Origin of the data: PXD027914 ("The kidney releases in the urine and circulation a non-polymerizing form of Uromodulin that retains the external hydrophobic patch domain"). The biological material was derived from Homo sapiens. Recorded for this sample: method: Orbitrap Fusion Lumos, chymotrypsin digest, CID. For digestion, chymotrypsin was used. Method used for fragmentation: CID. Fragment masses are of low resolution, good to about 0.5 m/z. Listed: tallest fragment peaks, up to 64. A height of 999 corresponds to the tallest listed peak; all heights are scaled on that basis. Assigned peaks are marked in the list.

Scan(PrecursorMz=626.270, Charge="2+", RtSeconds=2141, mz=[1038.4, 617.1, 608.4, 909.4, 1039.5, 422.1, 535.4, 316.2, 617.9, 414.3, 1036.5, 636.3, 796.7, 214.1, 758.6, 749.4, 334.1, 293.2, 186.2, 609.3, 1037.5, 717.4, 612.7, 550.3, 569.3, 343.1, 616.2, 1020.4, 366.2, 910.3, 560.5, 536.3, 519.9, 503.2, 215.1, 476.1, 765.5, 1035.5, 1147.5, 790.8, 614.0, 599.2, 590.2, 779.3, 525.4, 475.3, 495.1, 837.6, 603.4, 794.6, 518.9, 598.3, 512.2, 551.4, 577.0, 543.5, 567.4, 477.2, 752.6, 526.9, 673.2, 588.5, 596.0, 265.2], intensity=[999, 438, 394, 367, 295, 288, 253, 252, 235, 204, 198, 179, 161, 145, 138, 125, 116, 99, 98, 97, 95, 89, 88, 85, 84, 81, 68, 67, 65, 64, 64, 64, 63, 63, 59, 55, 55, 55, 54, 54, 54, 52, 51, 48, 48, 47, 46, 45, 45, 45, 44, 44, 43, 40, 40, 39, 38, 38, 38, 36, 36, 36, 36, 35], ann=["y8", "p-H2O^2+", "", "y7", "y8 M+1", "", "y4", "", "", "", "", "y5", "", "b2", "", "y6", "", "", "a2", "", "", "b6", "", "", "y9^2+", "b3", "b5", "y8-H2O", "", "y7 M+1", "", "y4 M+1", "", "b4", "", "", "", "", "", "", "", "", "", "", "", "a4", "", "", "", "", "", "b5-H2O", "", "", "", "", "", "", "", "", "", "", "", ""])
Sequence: NVEC[Carbamidomethyl]LTTDHY
P(correct): 99%
Elemental formula: C52H78N14O20S
Monoisotopic mass: 1250.5238 Da
Intensity explained: 48%
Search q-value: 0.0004
Species: Homo sapiens
Neutral mass: 1250.525 Da
Order taken from the database: T7-Y10